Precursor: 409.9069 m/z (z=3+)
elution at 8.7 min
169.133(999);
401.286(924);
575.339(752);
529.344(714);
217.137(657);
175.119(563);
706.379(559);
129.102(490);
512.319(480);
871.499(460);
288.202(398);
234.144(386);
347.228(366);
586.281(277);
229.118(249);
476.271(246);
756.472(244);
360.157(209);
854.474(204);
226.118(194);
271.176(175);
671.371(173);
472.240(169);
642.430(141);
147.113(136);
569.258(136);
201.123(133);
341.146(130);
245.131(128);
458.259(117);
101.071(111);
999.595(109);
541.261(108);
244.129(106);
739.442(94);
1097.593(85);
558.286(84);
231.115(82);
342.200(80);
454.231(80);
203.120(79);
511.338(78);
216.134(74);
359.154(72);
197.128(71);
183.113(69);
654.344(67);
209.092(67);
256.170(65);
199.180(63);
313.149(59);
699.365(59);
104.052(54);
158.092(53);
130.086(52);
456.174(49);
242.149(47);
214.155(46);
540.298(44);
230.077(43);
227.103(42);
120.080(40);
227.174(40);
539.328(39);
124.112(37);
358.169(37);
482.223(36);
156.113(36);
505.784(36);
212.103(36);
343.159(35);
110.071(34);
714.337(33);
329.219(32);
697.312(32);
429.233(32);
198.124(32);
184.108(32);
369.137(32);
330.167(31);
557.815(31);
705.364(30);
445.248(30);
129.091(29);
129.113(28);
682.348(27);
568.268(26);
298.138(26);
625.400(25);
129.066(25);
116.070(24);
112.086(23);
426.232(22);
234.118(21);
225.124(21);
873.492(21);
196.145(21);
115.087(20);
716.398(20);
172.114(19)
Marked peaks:
101.071: immonium Q
112.086: immonium R-NH3
129.113: immonium R
158.092: y1-NH3+
175.119: y1+
199.180: int. IL-CO
201.123: a2+
214.155: int. LQ-CO
216.134: int. DK-CO
227.174: int. IL
229.118: b2+
230.077: int. DN
242.149: int. LQ
244.129: int. DK
271.176: y2-NH3+
288.202: y2+
329.219: a3+
343.159: int. DNL
358.169: int. KDN
359.154: int. DKD
401.286: y3+
454.231: b4-H2O+
472.240: b4+
511.338: y4-H2O+
512.319: y4-NH3+
529.344: y4+
557.815: y9++
558.286: a5+
568.268: b5-H2O+
569.258: b5-NH3+
586.281: b5+
625.400: y5-NH3+
642.430: y5+
671.371: a6+
699.365: b6+
739.442: y6-NH3+
756.472: y6+
854.474: y7-NH3+
871.499: y7+
999.595: y8+
1097.593: y9-NH3+
Top candidate: LDKDNLQILR, 0.99
Elemental formula: C53H94N16O17 | Theoretical neutral mass: 1226.6983 Da | Precursor mass error: +0.5 ppm | Intensity explained: 49% | Cleavages seen: 9 of 9 | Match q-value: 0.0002 | Measured neutral mass: 1226.699 Da | Residues the ladder does not order: none

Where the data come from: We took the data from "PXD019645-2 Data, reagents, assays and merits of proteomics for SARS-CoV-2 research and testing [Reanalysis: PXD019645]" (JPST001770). Digestion enzyme: trypsin. The spectra were recorded on Orbitrap Fusion Lumos.